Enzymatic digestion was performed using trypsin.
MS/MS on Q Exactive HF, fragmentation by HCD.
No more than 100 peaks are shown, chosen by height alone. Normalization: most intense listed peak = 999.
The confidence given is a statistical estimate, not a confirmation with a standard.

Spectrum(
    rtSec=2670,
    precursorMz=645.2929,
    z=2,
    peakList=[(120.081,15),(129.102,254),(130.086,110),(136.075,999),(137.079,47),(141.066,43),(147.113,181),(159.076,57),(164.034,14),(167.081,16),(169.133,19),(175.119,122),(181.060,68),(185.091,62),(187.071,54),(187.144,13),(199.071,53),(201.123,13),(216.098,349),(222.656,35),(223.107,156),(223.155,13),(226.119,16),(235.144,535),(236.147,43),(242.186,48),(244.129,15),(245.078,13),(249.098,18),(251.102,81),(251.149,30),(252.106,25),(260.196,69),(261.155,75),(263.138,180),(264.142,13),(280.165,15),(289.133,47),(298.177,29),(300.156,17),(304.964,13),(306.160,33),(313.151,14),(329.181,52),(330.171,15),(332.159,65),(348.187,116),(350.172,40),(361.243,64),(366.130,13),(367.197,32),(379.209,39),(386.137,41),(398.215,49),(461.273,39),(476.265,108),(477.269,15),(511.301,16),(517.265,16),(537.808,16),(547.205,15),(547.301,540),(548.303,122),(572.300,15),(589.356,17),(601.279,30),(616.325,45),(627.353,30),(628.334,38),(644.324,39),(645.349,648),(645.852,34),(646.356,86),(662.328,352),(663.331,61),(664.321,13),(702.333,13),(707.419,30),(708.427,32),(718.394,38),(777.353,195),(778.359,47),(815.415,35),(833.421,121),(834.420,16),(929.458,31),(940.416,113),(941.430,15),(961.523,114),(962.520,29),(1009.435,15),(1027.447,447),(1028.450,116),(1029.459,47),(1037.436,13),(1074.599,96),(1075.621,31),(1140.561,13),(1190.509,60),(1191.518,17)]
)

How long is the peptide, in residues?
Peptide length = 11 residues.

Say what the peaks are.
y1 (175.12), y2 (306.16), y4 (476.27), y5 (547.30), y6 (662.33), y7 (777.35), y8 (940.42), y9 (1027.45), y10 (1190.51), b2 (263.14), b3 (350.17), y2-NH3 (289.13), y9-H2O (1009.44), b3-H2O (332.16), a2 (235.14), internal N[Deamidated]A-CO (159.08), internal N[Deamidated]A (187.07), internal YS-CO (223.11), internal YS (251.10), internal SYD (366.13), imm(Y) (136.08), imm(Y) isotope (137.08), a2 isotope (236.15), internal YS isotope (252.11), b2 isotope (264.14), y4 isotope (477.27), y5 isotope (548.30), y6 isotope (663.33), y7 isotope (778.36), y9 isotope (1028.45), y9 2nd isotope (1029.46), y10 isotope (1191.52)

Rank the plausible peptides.
VYSYDN[Deamidated]AGIMR
Chance of being right: 0.99

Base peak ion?
m/z 136.075 represents imm(Y), namely the immonium ion of tyrosine.

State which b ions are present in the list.
b2 and b3.